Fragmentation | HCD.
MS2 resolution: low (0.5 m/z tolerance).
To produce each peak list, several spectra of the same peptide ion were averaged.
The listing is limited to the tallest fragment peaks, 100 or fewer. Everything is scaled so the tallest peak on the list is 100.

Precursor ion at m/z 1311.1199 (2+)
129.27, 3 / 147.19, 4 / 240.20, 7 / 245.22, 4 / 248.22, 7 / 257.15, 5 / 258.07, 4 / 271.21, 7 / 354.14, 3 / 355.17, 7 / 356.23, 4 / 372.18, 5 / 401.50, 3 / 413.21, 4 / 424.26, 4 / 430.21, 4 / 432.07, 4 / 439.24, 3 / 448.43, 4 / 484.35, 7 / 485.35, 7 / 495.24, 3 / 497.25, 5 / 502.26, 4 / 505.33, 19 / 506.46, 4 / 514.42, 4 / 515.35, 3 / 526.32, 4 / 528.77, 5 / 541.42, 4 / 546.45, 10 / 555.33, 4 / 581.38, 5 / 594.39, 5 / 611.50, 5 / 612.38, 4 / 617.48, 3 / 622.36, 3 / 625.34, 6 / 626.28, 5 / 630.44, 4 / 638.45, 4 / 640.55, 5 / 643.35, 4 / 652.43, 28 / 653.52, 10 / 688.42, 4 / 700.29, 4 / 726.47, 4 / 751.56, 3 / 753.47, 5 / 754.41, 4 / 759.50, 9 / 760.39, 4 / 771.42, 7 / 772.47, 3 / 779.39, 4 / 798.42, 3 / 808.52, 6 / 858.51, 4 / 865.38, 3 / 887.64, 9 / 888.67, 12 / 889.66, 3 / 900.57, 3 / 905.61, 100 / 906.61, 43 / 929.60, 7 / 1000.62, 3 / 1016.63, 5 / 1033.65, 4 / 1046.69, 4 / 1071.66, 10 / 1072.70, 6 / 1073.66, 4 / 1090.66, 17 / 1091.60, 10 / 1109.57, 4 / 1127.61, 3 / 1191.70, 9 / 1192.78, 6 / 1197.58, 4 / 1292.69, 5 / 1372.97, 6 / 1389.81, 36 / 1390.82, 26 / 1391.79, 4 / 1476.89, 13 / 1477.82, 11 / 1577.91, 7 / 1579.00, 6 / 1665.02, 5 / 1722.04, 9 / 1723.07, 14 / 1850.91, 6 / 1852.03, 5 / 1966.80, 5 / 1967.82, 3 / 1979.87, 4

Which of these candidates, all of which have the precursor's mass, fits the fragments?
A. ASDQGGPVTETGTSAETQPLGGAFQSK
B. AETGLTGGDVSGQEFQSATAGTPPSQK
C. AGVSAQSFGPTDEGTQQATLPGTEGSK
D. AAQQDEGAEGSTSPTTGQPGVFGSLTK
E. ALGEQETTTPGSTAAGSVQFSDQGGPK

D
The counts of b and y ions that match are 2 for A, 4 for B, 5 for C, 24 for D and 2 for E.

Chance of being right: 99%
Matched peaks: 129.27 is y1-H2O+ | 147.19 is y1+ | 248.22 is y2+ | 271.21 is b3+ | 448.43 is y4+ | 497.25 is b5-NH3+ | 505.33 is y5+ | 506.46 is y5+ iso1 | 514.42 is b5+ | 625.34 is b6-H2O+ | 643.35 is b6+ | 652.43 is y6+ | 653.52 is y6+ iso1 | 700.29 is b7+ | 751.56 is y7+ | 753.47 is b8-H2O+ | 771.42 is b8+ | 772.47 is b8+ iso1 | 808.52 is y8+ | 887.64 is y9-H2O+ | 888.67 is y9-NH3+ | 889.66 is y9-NH3+ iso1 | 900.57 is b9+ | 905.61 is y9+ | 906.61 is y9+ iso1 | 1033.65 is y10+ | 1090.66 is y11+ | 1091.60 is y11+ iso1 | 1127.61 is b12-H2O+ | 1191.70 is y12+ | 1192.78 is y12+ iso1 | 1292.69 is y13+ | 1389.81 is y14+ | 1390.82 is y14+ iso1 | 1476.89 is y15+ | 1477.82 is y15+ iso1 | 1577.91 is y16+ | 1579.00 is y16+ iso1 | 1665.02 is y17+ | 1722.04 is y18+ | 1850.91 is y19+ | 1852.03 is y19+ iso1